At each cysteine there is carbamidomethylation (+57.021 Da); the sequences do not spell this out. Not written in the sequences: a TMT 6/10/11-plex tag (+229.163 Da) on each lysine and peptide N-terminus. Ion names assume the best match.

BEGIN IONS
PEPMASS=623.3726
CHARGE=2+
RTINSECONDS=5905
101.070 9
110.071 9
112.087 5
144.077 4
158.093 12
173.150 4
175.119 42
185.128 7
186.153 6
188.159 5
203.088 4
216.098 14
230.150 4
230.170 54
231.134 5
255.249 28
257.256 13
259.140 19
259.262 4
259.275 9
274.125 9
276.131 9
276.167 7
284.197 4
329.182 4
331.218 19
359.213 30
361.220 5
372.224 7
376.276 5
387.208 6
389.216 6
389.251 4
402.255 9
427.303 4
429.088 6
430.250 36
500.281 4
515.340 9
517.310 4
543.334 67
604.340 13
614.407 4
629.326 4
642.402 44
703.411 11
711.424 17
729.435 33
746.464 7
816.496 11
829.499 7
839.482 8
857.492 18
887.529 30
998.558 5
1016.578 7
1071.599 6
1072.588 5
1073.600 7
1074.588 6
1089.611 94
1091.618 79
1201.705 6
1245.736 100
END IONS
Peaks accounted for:
ion	m/z
p+	1245.74
b3+	543.33
whole tag	230.17
b4+	642.40
y1+	175.12
b2+	430.25
b5+	729.44
y8+	887.53
b1+	359.21
y2-NH3+	259.14
a1+	331.22
b6+	857.49
b5-H2O+	711.42
int(SQ)	216.10
y5+	604.34
y1-NH3+	158.09
y7+	816.50
y6+	703.41
a3+	515.34
immonium Q	101.07
a2+	402.26
b6-H2O+	839.48
y2+	276.17
y3-NH3+	372.22
a6+	829.50
int(AL)	185.13
immonium R-NH3	112.09
a4+	614.41
y4-NH3+	500.28
y3+	389.25
int(SQL)	329.18
y4+	517.31
int(ALV)	284.20
Candidate: EALVSQLTR
Estimated confidence: secure, 99%
Not ruled out: nothing close
Molecular formula: C51[13C]4H97N14[15N]O17; Calculated mass: 1244.7291 Da; Error: +1.2 ppm; Intensity explained: 64%; Observed mass: 1244.731 Da

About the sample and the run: The sample was taken from Cyprinodon variegatus. Digestion was done with trypsin. Instrument | LTQ Orbitrap Elite.